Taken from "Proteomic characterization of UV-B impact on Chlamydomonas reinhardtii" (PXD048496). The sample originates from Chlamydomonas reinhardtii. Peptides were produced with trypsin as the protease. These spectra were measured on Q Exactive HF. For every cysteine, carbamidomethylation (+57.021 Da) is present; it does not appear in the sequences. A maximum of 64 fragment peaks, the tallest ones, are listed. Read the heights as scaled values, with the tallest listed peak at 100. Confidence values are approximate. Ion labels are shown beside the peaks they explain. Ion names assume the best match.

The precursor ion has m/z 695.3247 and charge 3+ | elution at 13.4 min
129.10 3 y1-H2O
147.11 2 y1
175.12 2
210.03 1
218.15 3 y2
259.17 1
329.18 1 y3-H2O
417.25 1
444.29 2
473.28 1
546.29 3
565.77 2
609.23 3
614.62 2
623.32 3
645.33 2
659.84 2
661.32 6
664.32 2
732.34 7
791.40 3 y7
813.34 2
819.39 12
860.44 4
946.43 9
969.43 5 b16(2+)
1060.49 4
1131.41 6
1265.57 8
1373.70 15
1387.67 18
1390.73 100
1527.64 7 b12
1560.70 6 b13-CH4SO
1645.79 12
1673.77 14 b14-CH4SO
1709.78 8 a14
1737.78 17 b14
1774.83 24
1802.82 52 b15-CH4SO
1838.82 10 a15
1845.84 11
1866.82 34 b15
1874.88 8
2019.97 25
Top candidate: IEEDTDRDRYM[Oxidation]SPLEAK - 90%
Modifications: oxidation on M11 | Elemental formula: C86H138N24O34S | Calculated mass: 2082.9528 Da | Precursor mass error: -0.3 ppm | Bond coverage: 5 of 16 | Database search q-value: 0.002 | Protein: ATP-dependent Clp protease proteolytic subunit (CHLRE_12g500950v5, A8IJ60) | Precursor neutral mass: 2082.952 Da | Residues whose order the peaks leave open: I1-Y10, M11-S12, P13-L14